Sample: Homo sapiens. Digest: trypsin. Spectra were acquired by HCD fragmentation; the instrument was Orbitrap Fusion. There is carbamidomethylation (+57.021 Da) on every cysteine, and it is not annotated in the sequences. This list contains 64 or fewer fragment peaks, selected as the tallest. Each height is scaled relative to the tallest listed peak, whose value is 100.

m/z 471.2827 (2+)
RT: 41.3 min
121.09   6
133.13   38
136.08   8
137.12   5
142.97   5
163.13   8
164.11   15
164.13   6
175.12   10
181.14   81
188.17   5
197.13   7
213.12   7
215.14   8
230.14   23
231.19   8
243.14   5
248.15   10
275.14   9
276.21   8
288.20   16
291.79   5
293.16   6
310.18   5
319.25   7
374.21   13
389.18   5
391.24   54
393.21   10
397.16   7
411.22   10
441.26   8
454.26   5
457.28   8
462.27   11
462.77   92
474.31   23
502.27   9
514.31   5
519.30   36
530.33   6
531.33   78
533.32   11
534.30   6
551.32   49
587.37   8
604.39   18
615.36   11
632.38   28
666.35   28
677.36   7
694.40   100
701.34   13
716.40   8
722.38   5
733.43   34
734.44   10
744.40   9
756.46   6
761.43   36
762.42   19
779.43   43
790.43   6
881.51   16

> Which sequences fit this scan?
R[+6.0201]LDQLER[+6.0201] - 99%

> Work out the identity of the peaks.
163.13 y1-H2O
164.11 y1-NH3
181.14 y1
215.14 int LE-CO
243.14 int LE
276.21 b2
293.16 y2-NH3
310.18 y2
374.21 b3-NH3
391.24 b3
462.77 precursor-NH3²⁺
502.27 b4-NH3
519.30 b4
533.32 y4-H2O
551.32 y4
604.39 a5
632.38 b5
666.35 y5
733.43 a6
744.40 b6-NH3
761.43 b6
779.43 y6

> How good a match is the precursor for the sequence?
The error is +1.7 ppm, given a calculated m/z of 471.2819.

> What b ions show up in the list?
b2, b3, b4, b5 and b6.

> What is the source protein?
Coiled-coil domain-containing protein 124 (CCDC124, Q96CT7), residues 60 to 66.

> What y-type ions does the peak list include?
y1, y2, y4, y5 and y6.